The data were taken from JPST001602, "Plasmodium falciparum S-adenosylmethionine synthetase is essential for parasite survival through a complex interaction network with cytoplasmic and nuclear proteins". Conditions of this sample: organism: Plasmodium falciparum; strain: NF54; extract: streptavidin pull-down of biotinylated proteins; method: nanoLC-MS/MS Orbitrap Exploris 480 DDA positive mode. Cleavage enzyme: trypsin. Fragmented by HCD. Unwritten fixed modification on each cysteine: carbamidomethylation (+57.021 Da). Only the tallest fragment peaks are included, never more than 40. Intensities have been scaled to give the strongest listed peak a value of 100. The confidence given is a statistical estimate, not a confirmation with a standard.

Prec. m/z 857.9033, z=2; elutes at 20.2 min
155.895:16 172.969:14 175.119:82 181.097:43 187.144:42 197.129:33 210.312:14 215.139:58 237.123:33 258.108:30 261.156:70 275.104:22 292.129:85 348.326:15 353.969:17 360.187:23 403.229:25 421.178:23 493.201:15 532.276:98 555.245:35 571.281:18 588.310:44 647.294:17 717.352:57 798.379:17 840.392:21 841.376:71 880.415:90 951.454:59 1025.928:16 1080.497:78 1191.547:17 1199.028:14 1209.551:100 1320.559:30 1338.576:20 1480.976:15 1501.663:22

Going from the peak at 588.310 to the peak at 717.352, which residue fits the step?
Measured gap 129.042 versus residue mass 129.043: a match to glutamate (E).

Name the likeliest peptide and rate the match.
LTYQEEAYENNVNK
Match confidence: 99%

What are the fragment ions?
187.144: a2
197.129: b2-18
215.139: b2
258.108: int(QE)
261.156: y2
292.129: int(YQ)
571.281: y5-17
588.310: y5
717.352: y6
880.415: y7
951.454: y8
1080.497: y9
1320.559: y11-17

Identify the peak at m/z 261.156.
It is y2 at m/z 261.156: the last 2 residues (NK), charge 1+.

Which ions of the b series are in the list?
b2.